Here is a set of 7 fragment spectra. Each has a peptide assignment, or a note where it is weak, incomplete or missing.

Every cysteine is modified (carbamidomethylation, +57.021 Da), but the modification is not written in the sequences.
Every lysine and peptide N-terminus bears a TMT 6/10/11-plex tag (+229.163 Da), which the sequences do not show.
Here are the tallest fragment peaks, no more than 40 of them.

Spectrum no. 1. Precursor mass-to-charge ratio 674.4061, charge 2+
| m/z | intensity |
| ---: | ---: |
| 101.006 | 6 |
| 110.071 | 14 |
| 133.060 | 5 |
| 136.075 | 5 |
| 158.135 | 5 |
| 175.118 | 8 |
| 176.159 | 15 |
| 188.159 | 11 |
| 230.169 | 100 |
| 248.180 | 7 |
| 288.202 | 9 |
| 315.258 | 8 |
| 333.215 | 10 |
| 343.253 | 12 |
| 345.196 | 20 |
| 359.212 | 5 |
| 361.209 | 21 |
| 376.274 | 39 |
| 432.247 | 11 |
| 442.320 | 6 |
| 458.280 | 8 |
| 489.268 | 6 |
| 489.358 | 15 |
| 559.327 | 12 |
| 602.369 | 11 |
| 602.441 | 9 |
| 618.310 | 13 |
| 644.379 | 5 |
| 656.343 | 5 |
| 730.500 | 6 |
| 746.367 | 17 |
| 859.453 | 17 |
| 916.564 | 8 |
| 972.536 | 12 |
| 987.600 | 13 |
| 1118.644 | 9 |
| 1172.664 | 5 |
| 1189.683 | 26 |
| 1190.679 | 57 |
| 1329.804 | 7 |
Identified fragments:
  230.17 whole tag
  333.22 a_1
  361.21 b_1
  376.27 y_1
  432.25 b_2
  489.27 b_3
  489.36 y_2
  602.44 y_3
  618.31 b_4
  730.50 y_4
  746.37 b_5
  859.45 b_6
  916.56 y_6
  972.54 b_7
  987.60 y_7
Best match: MAGEQLLK, probability 85%; or MAADQLIK, probability 10%
More than one sequence is compatible with the scan.

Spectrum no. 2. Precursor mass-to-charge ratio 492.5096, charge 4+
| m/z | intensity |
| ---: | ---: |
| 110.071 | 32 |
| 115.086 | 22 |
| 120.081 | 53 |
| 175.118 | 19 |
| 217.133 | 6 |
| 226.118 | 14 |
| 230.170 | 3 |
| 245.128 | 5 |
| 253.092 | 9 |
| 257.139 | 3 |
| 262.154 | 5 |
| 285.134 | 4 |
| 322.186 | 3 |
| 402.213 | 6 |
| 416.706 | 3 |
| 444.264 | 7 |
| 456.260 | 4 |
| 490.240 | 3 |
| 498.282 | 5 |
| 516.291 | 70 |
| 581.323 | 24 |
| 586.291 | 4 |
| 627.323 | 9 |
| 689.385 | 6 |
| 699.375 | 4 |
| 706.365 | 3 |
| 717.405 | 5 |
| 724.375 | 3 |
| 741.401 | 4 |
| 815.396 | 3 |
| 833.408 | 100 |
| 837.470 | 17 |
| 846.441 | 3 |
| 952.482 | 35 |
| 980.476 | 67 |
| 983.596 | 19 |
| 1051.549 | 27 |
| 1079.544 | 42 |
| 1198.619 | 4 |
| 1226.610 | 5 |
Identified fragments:
  110.07 Imm-H
  120.08 Imm-F
  175.12 y_1
  217.13 FP-CO internal
  226.12 PQ internal
  230.17 whole tag
  245.13 FP internal
  253.09 HD internal
  322.19 y_2
  402.21 y_3-NH3
  444.26 b_2
  498.28 y_4-H2O
  516.29 y_4
  581.32 b_3
  627.32 y_5-NH3
  724.38 y_6-NH3
  741.40 y_6
  815.40 b_5-H2O
  833.41 b_5
  952.48 a_6
  980.48 b_6
  1051.55 a_7
  1079.54 b_7
  1198.62 a_8
  1226.61 b_8
Best match: DVHHDFVFPQPPFR, probability 98%

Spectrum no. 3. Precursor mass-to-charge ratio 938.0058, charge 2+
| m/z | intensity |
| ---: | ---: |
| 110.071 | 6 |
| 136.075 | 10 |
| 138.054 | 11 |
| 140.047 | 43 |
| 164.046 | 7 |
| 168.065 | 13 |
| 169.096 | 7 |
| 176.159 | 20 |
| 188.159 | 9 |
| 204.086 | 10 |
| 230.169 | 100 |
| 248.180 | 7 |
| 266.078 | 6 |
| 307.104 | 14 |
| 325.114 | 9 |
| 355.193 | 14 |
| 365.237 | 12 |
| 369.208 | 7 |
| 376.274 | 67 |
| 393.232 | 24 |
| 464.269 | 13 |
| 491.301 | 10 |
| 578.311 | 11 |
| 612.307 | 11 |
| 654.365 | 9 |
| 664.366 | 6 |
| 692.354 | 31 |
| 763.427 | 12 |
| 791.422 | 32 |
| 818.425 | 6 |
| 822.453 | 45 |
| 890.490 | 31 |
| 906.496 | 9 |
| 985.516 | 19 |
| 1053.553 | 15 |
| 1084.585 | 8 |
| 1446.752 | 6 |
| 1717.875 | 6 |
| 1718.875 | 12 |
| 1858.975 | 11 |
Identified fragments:
  136.08 Imm-Y
  169.10 PA internal
  230.17 whole tag
  365.24 a_1
  376.27 y_1
  393.23 b_1
  464.27 b_2
  491.30 y_2
  578.31 b_3
  654.37 y_3
  692.35 b_4
  763.43 a_5
  791.42 b_5
  822.45 y_5
  890.49 b_6
  985.52 y_6
  1053.55 b_7
  1084.59 y_7
Best match: YANNVVYPAYDK, probability 99%

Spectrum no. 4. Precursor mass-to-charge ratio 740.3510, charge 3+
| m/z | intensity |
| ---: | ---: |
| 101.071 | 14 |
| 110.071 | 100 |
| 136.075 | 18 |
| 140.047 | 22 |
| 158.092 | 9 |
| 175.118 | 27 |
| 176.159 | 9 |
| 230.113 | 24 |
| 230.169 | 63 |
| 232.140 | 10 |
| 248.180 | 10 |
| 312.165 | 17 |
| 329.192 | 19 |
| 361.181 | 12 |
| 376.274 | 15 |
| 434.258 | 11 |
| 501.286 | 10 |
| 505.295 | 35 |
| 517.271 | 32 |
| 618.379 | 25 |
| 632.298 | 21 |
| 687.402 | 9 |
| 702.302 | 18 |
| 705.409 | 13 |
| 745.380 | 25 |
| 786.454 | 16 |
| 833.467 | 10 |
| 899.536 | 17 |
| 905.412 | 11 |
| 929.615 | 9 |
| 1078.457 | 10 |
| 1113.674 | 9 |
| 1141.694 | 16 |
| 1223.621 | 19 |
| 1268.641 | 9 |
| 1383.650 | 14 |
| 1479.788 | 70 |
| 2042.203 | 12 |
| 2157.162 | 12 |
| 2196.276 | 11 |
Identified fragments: none
Best match: no confident match

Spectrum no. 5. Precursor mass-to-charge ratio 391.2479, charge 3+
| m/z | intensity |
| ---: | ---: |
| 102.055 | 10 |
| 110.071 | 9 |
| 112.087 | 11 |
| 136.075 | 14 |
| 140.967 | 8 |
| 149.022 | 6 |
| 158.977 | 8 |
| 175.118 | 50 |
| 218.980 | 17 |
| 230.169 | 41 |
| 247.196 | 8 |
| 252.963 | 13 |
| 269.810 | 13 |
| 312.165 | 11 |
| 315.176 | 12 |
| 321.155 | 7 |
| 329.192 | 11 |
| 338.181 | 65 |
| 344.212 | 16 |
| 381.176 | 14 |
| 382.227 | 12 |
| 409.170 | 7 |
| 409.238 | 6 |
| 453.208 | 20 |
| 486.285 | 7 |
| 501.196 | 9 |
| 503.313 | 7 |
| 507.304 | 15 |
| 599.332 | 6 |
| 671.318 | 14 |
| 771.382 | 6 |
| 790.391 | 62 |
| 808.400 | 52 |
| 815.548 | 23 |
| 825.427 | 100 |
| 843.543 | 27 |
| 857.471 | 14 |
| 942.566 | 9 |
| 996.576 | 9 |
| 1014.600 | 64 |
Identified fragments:
  112.09 Imm-R-NH3
  175.12 y_1
  230.17 whole tag
  312.17 y_3-NH3
  329.19 y_3
  486.29 b_3
  815.55 a_4
  843.54 b_4
Best match: GAQKPGR, probability 35%; or none of these, probability 65%

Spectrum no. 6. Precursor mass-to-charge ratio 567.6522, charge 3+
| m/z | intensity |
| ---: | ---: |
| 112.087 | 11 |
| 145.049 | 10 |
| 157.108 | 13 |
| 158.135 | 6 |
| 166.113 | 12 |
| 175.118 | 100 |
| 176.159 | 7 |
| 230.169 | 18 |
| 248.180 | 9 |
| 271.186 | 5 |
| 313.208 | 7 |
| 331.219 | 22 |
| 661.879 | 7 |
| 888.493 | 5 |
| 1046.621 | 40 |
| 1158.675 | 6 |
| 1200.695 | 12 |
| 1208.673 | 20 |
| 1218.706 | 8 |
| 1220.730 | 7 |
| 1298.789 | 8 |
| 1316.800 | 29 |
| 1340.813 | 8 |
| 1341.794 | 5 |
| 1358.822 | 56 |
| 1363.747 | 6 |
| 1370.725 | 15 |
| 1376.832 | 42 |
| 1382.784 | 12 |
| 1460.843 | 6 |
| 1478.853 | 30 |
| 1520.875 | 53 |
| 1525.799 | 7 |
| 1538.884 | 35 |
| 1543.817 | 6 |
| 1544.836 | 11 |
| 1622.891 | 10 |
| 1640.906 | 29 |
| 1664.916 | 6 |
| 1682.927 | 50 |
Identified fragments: none
Best match: no reliable match

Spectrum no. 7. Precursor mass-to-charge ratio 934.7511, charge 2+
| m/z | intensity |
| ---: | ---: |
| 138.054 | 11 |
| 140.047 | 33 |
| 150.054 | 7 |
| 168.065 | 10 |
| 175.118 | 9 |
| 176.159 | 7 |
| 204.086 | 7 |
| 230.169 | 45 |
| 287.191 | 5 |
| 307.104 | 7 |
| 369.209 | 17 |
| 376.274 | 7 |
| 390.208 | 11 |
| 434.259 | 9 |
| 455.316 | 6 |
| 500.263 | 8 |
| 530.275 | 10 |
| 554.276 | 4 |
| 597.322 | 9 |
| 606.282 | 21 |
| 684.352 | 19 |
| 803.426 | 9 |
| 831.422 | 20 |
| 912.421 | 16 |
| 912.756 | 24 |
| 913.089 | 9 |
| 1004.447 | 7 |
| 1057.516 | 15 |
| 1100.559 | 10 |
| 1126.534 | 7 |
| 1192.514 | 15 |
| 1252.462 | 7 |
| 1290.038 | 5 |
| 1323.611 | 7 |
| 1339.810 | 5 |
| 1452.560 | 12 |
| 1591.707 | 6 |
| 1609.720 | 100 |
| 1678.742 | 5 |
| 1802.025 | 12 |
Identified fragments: none
Best match: not identified

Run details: In terms of species, the sample is from Nematostella vectensis. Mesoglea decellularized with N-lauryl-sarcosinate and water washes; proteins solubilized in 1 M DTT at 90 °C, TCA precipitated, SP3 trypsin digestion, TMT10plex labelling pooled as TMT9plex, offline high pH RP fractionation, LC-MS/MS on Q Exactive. The proteins were cleaved with trypsin. MS used: Q Exactive.